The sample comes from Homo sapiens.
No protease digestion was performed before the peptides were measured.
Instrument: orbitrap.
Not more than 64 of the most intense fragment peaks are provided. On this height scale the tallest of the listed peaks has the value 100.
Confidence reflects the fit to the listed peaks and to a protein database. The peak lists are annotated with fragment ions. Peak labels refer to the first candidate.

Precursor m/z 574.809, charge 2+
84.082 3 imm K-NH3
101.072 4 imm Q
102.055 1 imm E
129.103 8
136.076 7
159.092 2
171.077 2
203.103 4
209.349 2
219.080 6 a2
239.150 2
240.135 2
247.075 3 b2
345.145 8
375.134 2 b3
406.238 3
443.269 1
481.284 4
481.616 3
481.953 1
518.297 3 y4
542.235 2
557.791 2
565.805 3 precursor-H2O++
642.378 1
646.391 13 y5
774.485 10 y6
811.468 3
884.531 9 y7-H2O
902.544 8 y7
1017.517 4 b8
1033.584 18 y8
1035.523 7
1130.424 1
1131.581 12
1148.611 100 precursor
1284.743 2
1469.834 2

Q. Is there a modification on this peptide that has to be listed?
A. None to report.

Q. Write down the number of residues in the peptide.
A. Residue count: 9.

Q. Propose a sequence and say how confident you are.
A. DMQKKTREL
Assignment confidence: confident

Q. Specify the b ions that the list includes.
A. b2, b3 and b8.

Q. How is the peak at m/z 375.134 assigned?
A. m/z 375.134 is labelled b3, which refers to the first 3 residues (DMQ), charge 1+.

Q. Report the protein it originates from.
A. Dedicator of cytokinesis protein 6 (DOCK6, Q96HP0), residues 1908 to 1916.